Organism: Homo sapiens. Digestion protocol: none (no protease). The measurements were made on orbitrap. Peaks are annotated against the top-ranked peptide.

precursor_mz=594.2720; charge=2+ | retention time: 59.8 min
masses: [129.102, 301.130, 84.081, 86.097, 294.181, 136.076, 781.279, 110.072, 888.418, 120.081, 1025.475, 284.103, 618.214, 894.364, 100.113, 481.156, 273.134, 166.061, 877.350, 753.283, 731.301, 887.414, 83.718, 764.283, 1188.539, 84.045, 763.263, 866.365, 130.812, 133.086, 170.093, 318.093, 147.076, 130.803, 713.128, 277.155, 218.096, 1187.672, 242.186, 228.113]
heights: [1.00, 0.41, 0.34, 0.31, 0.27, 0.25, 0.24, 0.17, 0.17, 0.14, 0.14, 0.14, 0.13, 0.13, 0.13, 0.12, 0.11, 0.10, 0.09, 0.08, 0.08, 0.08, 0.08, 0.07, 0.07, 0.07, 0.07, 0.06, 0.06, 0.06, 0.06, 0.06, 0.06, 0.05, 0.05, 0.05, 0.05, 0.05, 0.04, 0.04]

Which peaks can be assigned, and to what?
m/z 294.181: y2
m/z 887.414: y7
m/z 301.130: b2
m/z 618.214: b5
m/z 781.279: b6
m/z 894.364: b7
m/z 277.155: y2-NH3
m/z 763.263: b6-H2O
m/z 273.134: a2
m/z 753.283: a6
m/z 866.365: a7
m/z 242.186: internal IK
m/z 318.093: internal SDD
m/z 481.156: internal SDDY
m/z 84.081: immonium K-NH3
m/z 86.097: immonium L/I
m/z 110.072: immonium H
m/z 120.081: immonium F
m/z 136.076: immonium Y

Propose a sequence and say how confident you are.
1. YHSDDYIKF, probability 99%

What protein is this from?
Histone deacetylase 1 (HDAC1, Q13547), residues 67 to 75.

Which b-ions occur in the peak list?
b2, b5, b6 and b7.

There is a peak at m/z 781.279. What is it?
The m/z 781.279 peak is b6, meaning the first 6 residues (YHSDDY), charge 1+.

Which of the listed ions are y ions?
y2 and y7.